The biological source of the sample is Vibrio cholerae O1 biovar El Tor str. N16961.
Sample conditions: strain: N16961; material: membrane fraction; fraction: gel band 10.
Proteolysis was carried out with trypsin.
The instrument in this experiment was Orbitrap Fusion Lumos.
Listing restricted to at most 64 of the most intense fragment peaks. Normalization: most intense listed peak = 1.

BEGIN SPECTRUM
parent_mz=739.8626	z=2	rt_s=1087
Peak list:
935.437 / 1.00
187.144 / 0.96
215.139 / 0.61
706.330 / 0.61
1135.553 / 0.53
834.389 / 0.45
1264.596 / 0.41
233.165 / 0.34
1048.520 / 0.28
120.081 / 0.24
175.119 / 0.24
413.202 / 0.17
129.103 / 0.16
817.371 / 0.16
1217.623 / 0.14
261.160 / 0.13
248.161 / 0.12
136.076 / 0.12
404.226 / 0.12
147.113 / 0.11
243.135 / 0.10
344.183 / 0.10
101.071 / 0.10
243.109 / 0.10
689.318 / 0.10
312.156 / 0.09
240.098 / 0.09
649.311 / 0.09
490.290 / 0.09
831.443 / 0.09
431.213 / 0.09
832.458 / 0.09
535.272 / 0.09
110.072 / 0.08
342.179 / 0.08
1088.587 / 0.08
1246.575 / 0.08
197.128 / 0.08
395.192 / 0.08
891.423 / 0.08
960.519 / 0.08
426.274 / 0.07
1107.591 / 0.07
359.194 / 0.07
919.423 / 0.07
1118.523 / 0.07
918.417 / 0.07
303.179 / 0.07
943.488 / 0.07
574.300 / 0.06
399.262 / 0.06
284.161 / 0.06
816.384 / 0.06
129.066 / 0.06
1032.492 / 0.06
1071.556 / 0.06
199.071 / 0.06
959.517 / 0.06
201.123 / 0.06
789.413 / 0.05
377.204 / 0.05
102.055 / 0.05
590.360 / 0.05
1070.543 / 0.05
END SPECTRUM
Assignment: TLESLTQGNMTQR
P(correct): 90%
Alternative assignments: none
Modifications: none
Elemental formula: C59H103N19O23S
Monoisotopic mass: 1477.7195 Da
Mass error: -6.0 ppm
Bond coverage: 11 of 12
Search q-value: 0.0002
Protein match: Methyl-accepting chemotaxis protein (VC_1898, Q9KQV0)
Protein positions: 355-367
Neutral mass: 1477.711 Da
Ions assigned: y8 at 935.437; a2 at 187.144; b2 at 215.139; y6 at 706.330; y10 at 1135.553; y7 at 834.389; y11 at 1264.596; y9 at 1048.520; y1 at 175.119; b4-H2O at 413.202; y3 at 404.226; internal-LE at 243.135; b3 at 344.183; imm Q at 101.071; y5 at 649.311; b4 at 431.213; y4 at 535.272; y11-H2O at 1246.575; b2-H2O at 197.128; y8-NH3 isotope at 919.423; y10-NH3 at 1118.523; y8-NH3 at 918.417; y2 at 303.179; y7-H2O at 816.384; internal-SL at 201.123; imm E at 102.055